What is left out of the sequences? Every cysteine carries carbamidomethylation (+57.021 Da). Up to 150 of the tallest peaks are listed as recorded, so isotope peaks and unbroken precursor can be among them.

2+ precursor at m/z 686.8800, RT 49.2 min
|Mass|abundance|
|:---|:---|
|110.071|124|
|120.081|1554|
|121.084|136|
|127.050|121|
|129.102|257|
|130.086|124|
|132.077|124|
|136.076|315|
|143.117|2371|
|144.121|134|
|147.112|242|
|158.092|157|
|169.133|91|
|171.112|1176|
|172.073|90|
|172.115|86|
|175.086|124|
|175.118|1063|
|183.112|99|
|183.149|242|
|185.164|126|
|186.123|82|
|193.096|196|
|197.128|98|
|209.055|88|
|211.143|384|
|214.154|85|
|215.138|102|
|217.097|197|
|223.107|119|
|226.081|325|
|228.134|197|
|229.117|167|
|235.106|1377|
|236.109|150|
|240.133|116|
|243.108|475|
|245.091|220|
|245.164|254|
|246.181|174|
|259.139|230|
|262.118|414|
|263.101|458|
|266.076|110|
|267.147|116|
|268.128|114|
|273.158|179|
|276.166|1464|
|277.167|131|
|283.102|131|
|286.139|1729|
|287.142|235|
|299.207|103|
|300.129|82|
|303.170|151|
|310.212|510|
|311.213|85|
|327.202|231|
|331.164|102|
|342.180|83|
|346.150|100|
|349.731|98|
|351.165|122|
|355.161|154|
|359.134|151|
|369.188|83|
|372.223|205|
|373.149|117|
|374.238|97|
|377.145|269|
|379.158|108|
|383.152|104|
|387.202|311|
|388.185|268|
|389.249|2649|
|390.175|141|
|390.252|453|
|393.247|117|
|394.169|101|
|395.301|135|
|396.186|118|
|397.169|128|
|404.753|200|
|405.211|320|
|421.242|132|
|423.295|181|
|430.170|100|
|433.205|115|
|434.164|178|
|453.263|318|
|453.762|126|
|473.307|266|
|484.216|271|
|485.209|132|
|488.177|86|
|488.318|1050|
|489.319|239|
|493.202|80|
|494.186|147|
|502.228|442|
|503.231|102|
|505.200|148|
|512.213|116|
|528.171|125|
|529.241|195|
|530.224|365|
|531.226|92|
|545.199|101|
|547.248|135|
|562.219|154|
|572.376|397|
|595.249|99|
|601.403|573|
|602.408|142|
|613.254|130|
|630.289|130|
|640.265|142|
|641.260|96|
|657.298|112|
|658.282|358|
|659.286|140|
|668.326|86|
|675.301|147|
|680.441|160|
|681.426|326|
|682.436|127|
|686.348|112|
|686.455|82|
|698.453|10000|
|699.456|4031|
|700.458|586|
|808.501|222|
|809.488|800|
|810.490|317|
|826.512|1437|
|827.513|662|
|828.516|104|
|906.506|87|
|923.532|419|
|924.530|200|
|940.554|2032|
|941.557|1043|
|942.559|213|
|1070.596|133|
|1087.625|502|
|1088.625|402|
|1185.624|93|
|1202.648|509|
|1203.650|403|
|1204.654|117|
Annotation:
| m/z | ion |
|---|---|
| 175.12 | y1 |
| 276.17 | y2 |
| 389.25 | y3 |
| 488.32 | y4 |
| 601.40 | y5 |
| 698.45 | y6 |
| 349.73 | y6++ |
| 826.51 | y7 |
| 940.55 | y8 |
| 1087.63 | y9 |
| 1202.65 | y10 |
| 171.11 | b2 |
| 286.14 | b3 |
| 433.21 | b4 |
| 547.25 | b5 |
| 675.30 | b6 |
| 158.09 | y1-NH3 |
| 259.14 | y2-NH3 |
| 372.22 | y3-NH3 |
| 680.44 | y6-H2O |
| 681.43 | y6-NH3 |
| 808.50 | y7-H2O |
| 809.49 | y7-NH3 |
| 404.75 | y7-H2O++ |
| 923.53 | y8-NH3 |
| 1070.60 | y9-NH3 |
| 1185.62 | y10-NH3 |
| 268.13 | b3-H2O |
| 529.24 | b5-H2O |
| 530.22 | b5-NH3 |
| 657.30 | b6-H2O |
| 658.28 | b6-NH3 |
| 143.12 | a2 |
| 405.21 | a4 |
| 183.15 | internal PL-CO |
| 197.13 | internal IT-H2O |
| 211.14 | internal PL |
| 215.14 | internal IT |
| 229.12 | internal ID |
| 235.11 | internal DF-CO |
| 243.11 | internal NQ |
| 262.12 | internal FN |
| 263.10 | internal DF |
| 310.21 | internal PLV |
| 377.15 | internal DFN |
| 390.18 | internal FNQ |
| 423.30 | internal PLVI |
| 505.20 | internal DFNQ |
| 120.08 | immonium F |
| 121.08 | immonium F 13C |
| 144.12 | a2 13C |
| 172.12 | b2 13C |
| 236.11 | internal DF-CO 13C |
| 277.17 | y2 13C |
| 287.14 | b3 13C |
| 311.21 | internal PLV 13C |
| 390.25 | y3 13C |
| 489.32 | y4 13C |
| 531.23 | b5-NH3 13C |
| 602.41 | y5 13C |
| 659.29 | b6-NH3 13C |
| 699.46 | y6 13C |
| 700.46 | y6 13C2 |
| 810.49 | y7-NH3 13C |
| 827.51 | y7 13C |
| 828.52 | y7 13C2 |
| 924.53 | y8-NH3 13C |
| 941.56 | y8 13C |
| 942.56 | y8 13C2 |
| 1088.63 | y9 13C |
| 1203.65 | y10 13C |
| 1204.65 | y10 13C2 |
Peptide candidates:
1. GIDFNQPLVITR	0.99
Monoisotopic mass: 1371.7510 Da | Precursor error: -4.1 ppm | Bond coverage: 10 of 11 | Source protein: PDZ and LIM domain protein 3 (PDLIM3, Q53GG5) | Protein positions: 20-31 | Residues whose order the peaks leave open: G1-I2

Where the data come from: Material from Homo sapiens was analysed. The fragmentation method was HCD.